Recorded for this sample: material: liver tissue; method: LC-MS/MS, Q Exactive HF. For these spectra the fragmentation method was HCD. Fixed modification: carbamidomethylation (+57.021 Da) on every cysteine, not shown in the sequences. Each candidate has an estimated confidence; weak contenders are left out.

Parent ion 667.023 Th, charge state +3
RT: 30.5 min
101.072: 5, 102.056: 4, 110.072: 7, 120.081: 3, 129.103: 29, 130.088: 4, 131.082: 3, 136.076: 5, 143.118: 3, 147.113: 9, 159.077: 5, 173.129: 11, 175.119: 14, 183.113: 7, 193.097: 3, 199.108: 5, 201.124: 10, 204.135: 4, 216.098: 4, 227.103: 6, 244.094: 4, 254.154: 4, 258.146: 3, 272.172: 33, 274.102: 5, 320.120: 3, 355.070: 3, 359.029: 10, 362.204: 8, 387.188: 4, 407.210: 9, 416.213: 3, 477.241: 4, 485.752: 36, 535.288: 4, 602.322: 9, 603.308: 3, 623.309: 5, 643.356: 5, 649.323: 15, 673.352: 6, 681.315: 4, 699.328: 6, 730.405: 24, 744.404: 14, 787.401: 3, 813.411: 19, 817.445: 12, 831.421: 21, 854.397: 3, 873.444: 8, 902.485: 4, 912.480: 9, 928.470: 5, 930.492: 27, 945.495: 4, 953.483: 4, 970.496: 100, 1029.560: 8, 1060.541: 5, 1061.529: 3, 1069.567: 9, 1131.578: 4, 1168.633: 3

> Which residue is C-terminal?
R, arginine.

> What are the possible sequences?
KSTGDIAGTVVPETNKEPR
ID confidence: 99%
Runners-up: nothing close

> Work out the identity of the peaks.
- 175.12: y1
- 272.17: y2
- 643.36: y5
- 744.40: y6
- 873.44: y7
- 970.50: y8
- 485.75: y8++
- 1069.57: y9
- 535.29: y9++
- 1168.63: y10
- 602.32: b6
- 673.35: b7
- 831.42: b9
- 416.21: b9++
- 930.49: b10
- 1029.56: b11
- 477.24: y8-NH3++
- 199.11: b2-NH3
- 813.41: b9-H2O
- 407.21: b9-H2O++
- 912.48: b10-H2O
- 131.08: internal-TG-CO
- 159.08: internal-TG
- 173.13: internal-TV-CO
- 183.11: internal-TV-H2O
- 201.12: internal-TV
- 216.10: internal-TN
- 227.10: internal-PE
- 258.15: internal-KE
- 274.10: internal-TGD
- 387.19: internal-TGDI
- 699.33: internal-PETNKE
- 102.06: E immonium